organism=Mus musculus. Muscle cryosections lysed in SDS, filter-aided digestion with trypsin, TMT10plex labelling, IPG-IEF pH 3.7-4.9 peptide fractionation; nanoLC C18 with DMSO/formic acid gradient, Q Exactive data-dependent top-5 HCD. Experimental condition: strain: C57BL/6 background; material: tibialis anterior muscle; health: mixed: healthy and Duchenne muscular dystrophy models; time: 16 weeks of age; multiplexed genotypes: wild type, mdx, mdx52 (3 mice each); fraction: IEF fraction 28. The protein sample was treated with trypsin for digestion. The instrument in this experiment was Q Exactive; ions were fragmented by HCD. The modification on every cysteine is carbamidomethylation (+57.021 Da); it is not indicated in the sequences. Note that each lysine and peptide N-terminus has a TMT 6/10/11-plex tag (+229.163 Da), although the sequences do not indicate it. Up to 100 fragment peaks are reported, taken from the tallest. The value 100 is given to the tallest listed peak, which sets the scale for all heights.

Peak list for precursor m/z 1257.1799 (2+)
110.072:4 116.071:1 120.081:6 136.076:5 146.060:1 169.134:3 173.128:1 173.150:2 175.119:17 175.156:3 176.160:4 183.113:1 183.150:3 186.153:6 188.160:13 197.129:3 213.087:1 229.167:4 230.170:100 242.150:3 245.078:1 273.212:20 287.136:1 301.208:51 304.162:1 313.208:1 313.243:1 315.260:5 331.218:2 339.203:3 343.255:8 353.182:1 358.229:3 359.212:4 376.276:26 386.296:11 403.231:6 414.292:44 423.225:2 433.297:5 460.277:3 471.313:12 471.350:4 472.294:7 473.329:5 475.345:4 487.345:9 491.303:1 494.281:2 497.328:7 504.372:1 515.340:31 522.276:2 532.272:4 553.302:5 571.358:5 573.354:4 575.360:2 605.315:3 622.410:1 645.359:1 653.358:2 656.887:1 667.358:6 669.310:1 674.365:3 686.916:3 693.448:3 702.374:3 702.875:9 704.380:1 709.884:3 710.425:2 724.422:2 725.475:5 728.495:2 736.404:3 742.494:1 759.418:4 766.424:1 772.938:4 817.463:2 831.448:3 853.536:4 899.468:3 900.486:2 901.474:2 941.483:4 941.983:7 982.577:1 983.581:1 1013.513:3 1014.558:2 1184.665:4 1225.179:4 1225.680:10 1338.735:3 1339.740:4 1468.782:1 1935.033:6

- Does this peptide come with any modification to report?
  Yes, the peptide is modified: oxidation on M9.

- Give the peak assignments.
  y1 +R = 175.119, y2 +E = 304.162, y3 +V = 403.231, y4 +E = 532.272, y5 +I = 645.359, y7 +QQ = 901.474, y8 +L = 1014.558, y10 +GL = 1184.665, b1 +A = 301.208, b2 +L = 414.292, b3 +T = 515.340, b5 +PL = 725.475, b6 +Q = 853.536, b7 +E = 982.577, y2-NH3 = 287.136, y12-CH4SO = 1338.735, b3-H2O = 497.328, a1 = 273.212, a2 = 386.296, a3 = 487.345, precursor-CH4SO++ = 1225.179, internal-AGL = 242.150, internal-PLQ = 339.203, tag ion = 230.170, b7 13C = 983.581, precursor-CH4SO++ 13C = 1225.680, y12-CH4SO 13C = 1339.740

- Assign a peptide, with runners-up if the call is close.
  - ALTPLQEEM[Oxidation]AGLLQQIEVER - 99%

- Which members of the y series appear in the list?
  y1, y2, y3, y4, y5, y7, y8 and y10.